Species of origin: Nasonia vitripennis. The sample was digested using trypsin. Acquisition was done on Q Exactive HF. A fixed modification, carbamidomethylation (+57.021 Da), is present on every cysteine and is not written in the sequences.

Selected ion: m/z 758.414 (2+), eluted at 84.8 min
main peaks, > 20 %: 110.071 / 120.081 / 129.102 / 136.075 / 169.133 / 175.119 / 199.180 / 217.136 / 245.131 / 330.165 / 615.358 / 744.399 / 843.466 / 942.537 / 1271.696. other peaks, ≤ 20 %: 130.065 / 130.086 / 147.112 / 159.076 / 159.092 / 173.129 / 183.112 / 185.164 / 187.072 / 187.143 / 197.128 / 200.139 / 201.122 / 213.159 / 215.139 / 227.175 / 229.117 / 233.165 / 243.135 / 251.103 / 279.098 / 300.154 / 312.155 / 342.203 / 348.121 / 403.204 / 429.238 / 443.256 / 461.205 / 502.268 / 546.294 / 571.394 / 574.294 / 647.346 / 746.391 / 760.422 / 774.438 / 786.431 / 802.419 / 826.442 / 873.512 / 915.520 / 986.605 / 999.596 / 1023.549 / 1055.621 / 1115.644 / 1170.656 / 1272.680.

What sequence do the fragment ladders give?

Precursor neutral mass is 1514.813 Da (m/z 758.414, charge state 2+).

Reading from the C-terminal end, the y series starts at water plus a proton (19.018):
y1 175.119: +156.101 = R
y3 403.204: +228.085 = a mass that would fit M + P, or N + N
y4 502.268: +99.064 = V
y5 615.358: +113.090 = L/I
y6 744.399: +129.041 = E
y7 843.466: +99.067 = V
y8 942.537: +99.071 = V
y9 1055.621: +113.084 = L/I
y10 1170.656: +115.035 = D
y11 1271.696: +101.040 = T
Delta mass, final y ion to intact peptide (MH+): 244.12 = a mass that would fit F + P, or L/I + M

b ladder, starting at 1.007 for a proton, read from the N-terminus:
b2 245.131: +244.124 = a mass that would fit F + P, or L/I + M
b4 461.205: +216.074 = a mass that would fit D + T, or E + S
b5 574.294: +113.089 = L/I

Reading, N- to C-terminus: {244.124}TDLVVELV{228.085}R (unresolved stretches are given as masses). Each L may be isoleucine.

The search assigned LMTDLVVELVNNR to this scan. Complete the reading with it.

244.124 = LM (calculated 244.125)
228.085 = NN (calculated 228.086)
Total: 1514.813 Da calculated, 1514.813 Da from the precursor.

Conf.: 99%
Interpreted peaks: 175.119 -> y1; 185.164 -> int. LV-CO; 201.122 -> int. DL-CO; 213.159 -> int. LV; 215.139 -> int. EL-CO; 217.136 -> a2; 229.117 -> int. DL; 243.135 -> int. EL; 245.131 -> b2; 312.155 -> int. TDL-H2O; 330.165 -> int. TDL; 342.203 -> int. VEL; 348.121 -> int. MTD; 403.204 -> y3; 461.205 -> b4; 502.268 -> y4; 546.294 -> a5; 574.294 -> b5; 615.358 -> y5; 744.399 -> y6; 826.442 -> y7-NH3; 843.466 -> y7; 942.537 -> y8; 1055.621 -> y9; 1170.656 -> y10; 1271.696 -> y11
Likely co-fragmented peptide: GELVELLISSNIAR/2 at m/z 757.43, with 187.072 -> b2; 300.154 -> b3; 647.346 -> y6; 873.512 -> y8; 986.605 -> y9; 1115.644 -> y10